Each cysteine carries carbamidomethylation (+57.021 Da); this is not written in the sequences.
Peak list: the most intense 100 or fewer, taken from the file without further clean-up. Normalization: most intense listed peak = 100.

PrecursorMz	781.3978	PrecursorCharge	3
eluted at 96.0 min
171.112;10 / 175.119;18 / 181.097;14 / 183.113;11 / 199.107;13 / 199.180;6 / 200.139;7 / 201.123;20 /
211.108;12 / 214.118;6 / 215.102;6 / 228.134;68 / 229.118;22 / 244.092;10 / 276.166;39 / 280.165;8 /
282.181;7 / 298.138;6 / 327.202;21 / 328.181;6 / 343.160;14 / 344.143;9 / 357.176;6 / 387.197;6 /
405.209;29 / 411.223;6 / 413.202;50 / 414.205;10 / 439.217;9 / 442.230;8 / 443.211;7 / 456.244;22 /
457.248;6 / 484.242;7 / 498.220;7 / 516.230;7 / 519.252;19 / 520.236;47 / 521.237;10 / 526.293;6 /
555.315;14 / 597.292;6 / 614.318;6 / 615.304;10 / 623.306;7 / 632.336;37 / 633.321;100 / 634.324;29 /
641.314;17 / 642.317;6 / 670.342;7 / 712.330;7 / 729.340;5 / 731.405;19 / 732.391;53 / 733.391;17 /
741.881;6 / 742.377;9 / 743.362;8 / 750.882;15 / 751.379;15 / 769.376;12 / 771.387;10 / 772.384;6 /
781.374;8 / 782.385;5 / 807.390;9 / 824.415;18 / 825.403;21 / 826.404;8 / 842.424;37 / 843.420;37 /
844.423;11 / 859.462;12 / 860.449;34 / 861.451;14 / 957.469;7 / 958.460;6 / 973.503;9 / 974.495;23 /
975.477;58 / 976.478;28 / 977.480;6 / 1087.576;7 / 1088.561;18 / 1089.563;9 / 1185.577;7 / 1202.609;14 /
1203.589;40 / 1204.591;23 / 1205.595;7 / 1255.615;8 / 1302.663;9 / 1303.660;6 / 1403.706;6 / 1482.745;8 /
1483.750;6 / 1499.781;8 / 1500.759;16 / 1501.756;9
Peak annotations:
175.119 → y1 +R
276.166 → y2 +T
405.209 → y3 +E
520.236 → y4 +N(deam)
633.321 → y5 +L
732.391 → y6 +V
860.449 → y7 +Q
975.477 → y8 +N(deam)
1088.561 → y9 +L
1203.589 → y10 +D
1302.663 → y11 +V
1403.706 → y12 +T
1500.759 → y13 +P
750.882 → y13^2+
228.134 → b2 +LN
327.202 → b3 +V
456.244 → b4 +E
555.315 → b5 +V
670.342 → b6 +D
771.387 → b7 +T
842.424 → b8 +A
1482.745 → b14
387.197 → y3-H2O
615.304 → y5-H2O
957.469 → y8-H2O
958.460 → y8-NH3
1185.577 → y10-H2O
741.881 → y13-H2O^2+
742.377 → y13-NH3^2+
211.108 → b2-NH3
439.217 → b4-NH3
824.415 → b8-H2O
825.403 → b8-NH3
200.139 → a2
171.112 → int(PT-CO)
181.097 → int(PT-H2O)
183.113 → int(TV-H2O)
199.107 → int(PT)
201.123 → int(TV)
214.118 → int(NV)
215.102 → int(VD)
229.118 → int(VE)
244.092 → int(N(deam)Q)
343.160 → int(NVE)
344.143 → int(EVD)
357.176 → int(LN(deam)Q)
413.202 → int(PTVD)
442.230 → int(NVEV)
443.211 → int(VEVD)
641.314 → int(PTVDLN(deam))
414.205 → int(PTVD) iso1
457.248 → b4 iso1
521.237 → y4 iso1
634.324 → y5 iso1
642.317 → int(PTVDLN(deam)) iso1
733.391 → y6 iso1
751.379 → y13^2+ iso1
772.384 → b7 iso1
826.404 → b8-NH3 iso1
843.420 → b8 iso1
844.423 → b8 iso2
861.451 → y7 iso1
976.478 → y8 iso1
977.480 → y8 iso2
1089.563 → y9 iso1
1204.591 → y10 iso1
1205.595 → y10 iso2
1303.660 → y11 iso1
1483.750 → b14 iso1
1501.756 → y13 iso1
Proposed sequence: LNVEVDTAPTVDLN(deam)QVLN(deam)ETR
Assignment confidence: 0.80
Also possible: LNVEVDTAPTVDLN(deam)Q(deam)VLNETR (0.15)
Source protein: Keratin, type I cuticular Ha4 (KRT34, O76011); Residues: 209-229; Protein's organism: Homo sapiens; Precursor neutral mass: 2341.172 Da

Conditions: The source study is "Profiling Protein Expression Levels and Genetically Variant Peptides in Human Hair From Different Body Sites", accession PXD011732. The specimen is from Homo sapiens. The peptides result from digestion with trypsin. Data were collected with HCD fragmentation on Q Exactive.